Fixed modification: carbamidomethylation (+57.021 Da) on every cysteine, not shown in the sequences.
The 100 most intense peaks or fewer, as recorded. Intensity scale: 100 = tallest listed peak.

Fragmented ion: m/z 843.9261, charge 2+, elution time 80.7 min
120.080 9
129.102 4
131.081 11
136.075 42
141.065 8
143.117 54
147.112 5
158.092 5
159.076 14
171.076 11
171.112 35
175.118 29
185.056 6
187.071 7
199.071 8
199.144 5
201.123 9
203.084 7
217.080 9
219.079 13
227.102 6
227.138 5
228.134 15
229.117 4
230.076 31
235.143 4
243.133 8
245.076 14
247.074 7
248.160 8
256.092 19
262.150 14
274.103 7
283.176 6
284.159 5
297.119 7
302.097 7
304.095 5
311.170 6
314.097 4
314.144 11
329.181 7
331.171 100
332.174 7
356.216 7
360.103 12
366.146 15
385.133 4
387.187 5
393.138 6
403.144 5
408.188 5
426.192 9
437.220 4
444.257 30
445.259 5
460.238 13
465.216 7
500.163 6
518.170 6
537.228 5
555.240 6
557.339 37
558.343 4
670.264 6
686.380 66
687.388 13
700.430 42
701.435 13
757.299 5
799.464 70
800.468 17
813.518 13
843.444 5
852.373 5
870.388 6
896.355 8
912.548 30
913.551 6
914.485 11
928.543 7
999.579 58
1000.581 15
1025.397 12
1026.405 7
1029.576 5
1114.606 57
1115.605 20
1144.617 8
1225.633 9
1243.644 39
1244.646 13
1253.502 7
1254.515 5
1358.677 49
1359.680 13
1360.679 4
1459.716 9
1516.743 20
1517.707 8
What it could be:
#1 GLGTDEDSILN[Ammonia-loss]LLTSR - 70%
Observed mass: 1685.838 Da
Fragment matches: y1 175.118; y2 262.150; y6 686.380; y7 799.464; y8 912.548; y9 999.579; y10 1114.606; y11 1243.644; y12 1358.677; y13 1459.716; y14 1516.743; b2 171.112; b3 228.134; b4 329.181; y1-NH3 158.092; y11-H2O 1225.633; b4-H2O 311.170; b5-H2O 426.192; b6-H2O 555.240; b7-H2O 670.264; b8-H2O 757.299; b9-H2O 870.388; a2 143.117; internal-GT-CO 131.081; internal-GT-H2O 141.065; internal-GT 159.076; internal-TD-H2O 199.071; internal-SI 201.123; internal-TD 217.080; internal-DE 245.076; internal-GTD-H2O 256.092; internal-GTD 274.103; internal-DED 360.103; internal-LGTD 387.187; internal-GTDE 403.144; y6 iso1 687.388; y7 iso1 800.468; y8 iso1 913.551; y9 iso1 1000.581; y10 iso1 1115.605; y11 iso1 1244.646; y12 iso1 1359.680; y12 iso2 1360.679

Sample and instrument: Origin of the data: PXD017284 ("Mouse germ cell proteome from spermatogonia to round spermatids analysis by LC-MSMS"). The sample was sourced from Mus musculus. The sample: material: male germ cells; fraction: fraction 1. The sample was digested using trypsin. Data were collected with HCD fragmentation on Q Exactive HF.